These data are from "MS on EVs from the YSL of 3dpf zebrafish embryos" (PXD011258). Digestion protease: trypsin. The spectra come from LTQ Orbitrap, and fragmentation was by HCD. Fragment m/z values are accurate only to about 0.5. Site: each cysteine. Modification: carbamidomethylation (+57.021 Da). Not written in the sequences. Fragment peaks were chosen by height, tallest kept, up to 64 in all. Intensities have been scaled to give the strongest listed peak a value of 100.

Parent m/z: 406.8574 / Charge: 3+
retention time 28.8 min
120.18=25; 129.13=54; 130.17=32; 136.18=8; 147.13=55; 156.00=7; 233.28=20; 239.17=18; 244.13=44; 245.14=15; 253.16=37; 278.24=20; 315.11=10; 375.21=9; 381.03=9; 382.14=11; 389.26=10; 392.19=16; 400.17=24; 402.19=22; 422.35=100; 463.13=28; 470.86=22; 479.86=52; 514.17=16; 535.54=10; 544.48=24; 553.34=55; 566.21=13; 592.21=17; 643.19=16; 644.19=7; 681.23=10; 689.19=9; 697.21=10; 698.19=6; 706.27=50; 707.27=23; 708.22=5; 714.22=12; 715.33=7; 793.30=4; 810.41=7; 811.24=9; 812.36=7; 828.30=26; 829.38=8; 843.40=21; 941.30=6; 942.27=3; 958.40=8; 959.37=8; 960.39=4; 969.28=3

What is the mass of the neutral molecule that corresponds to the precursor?
The m/z less the proton mass (1.00728), all multiplied by 3, is 1217.550 Da.

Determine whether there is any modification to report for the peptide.
None to report.

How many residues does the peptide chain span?
10 residues long.

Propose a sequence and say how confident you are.
1. IFDHNEANMK, high, 99%

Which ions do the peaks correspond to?
imm. F at 120.18, y1-H2O at 129.13, y1 at 147.13, y2 at 278.24, y3-NH3 at 375.21, y3 at 392.19, y7++ at 422.35, y4 at 463.13, y8++ at 479.86, y9++ at 553.34, y5 at 592.21, y6 at 706.27, y6 isotope at 707.27, b7-NH3 at 810.41, y7 at 843.40, y8 at 958.40

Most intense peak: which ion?
m/z 422.35 is due to y7++, that is, the last 7 residues (HNEANMK), charge 2+.